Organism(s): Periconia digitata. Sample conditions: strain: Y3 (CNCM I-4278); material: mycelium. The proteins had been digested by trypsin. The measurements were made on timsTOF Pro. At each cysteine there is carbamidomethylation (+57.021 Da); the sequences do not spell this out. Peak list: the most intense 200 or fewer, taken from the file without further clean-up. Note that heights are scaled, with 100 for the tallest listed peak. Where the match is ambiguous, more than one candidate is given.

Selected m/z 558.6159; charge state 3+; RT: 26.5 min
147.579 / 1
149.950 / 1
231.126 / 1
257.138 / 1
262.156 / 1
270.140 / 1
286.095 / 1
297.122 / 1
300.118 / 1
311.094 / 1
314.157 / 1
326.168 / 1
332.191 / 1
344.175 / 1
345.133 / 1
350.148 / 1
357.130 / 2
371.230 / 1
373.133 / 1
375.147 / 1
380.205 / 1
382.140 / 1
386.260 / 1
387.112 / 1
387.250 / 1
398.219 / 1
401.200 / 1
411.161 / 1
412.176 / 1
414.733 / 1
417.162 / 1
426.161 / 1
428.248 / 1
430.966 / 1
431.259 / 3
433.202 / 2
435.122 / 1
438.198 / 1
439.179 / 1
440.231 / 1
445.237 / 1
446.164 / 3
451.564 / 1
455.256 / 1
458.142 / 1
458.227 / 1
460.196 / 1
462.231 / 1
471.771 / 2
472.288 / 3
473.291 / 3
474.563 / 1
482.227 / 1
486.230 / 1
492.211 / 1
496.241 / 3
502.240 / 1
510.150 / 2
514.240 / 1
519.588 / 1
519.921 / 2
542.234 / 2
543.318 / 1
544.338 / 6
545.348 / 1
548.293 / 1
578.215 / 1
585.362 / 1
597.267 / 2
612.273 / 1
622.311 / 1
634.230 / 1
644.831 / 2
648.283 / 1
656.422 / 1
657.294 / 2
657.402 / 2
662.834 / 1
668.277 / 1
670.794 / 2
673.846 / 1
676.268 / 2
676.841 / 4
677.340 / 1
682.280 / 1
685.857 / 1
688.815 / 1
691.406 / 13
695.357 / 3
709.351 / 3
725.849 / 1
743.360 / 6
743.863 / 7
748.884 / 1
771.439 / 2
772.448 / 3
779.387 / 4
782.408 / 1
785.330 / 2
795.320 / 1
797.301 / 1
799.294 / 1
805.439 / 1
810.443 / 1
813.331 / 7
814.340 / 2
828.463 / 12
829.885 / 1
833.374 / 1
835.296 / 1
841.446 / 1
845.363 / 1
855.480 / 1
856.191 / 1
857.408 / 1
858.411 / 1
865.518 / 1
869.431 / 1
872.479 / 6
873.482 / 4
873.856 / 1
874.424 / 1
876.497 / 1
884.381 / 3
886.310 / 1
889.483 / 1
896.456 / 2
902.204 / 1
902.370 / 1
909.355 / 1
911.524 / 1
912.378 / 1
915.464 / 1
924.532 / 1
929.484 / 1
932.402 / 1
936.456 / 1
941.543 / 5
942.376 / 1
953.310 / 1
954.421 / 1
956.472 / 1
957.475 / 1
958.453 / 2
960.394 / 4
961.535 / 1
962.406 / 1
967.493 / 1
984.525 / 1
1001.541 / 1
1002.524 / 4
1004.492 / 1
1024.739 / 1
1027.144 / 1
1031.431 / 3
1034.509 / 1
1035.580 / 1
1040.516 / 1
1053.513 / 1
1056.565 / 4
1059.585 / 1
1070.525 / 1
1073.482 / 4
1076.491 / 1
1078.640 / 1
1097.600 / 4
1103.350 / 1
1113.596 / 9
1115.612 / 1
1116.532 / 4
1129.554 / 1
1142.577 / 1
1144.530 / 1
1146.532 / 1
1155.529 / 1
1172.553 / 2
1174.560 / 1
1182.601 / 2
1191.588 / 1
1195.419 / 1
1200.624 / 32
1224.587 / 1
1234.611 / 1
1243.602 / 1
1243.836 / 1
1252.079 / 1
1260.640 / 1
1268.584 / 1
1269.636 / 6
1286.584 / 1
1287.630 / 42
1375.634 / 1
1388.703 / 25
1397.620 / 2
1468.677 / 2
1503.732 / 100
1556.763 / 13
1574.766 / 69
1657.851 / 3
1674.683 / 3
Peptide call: VAN[Deamidated]TSSGDLHFLVNAK - 85%; alternatively VANTSSGDLHFLVNAK picked at isotope +1 - 5%
The 1 Da shift has two readings: isotope or deamidation.
Modified residues: deamidation on N3 | Chemical formula: C73H116N20O25 | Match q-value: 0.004 | Source protein: Dipeptidyl-peptidase V (PDIGIT_LOCUS14512, A0A9W4XWS1) | Position in protein: 135-150 | Organism: Periconia digitata | Order taken from the database: T4-S5, N14-K16
Peaks accounted for (best match): 332.191 = y3, 375.147 = int AN[Deamidated]TS, 414.733 = y7++, 431.259 = y4, 544.338 = y5, 548.293 = y10-H2O++, 685.857 = y13-H2O++, 691.406 = y6, 743.360 = y14-H2O++, 743.863 = y14-NH3++, 828.463 = y7, 924.532 = y8-NH3, 941.543 = y8, 1056.565 = y9, 1113.596 = y10, 1182.601 = y11-H2O, 1200.624 = y11, 1269.636 = y12-H2O, 1388.703 = y13, 1503.732 = y14, 1556.763 = y15-H2O, 1574.766 = y15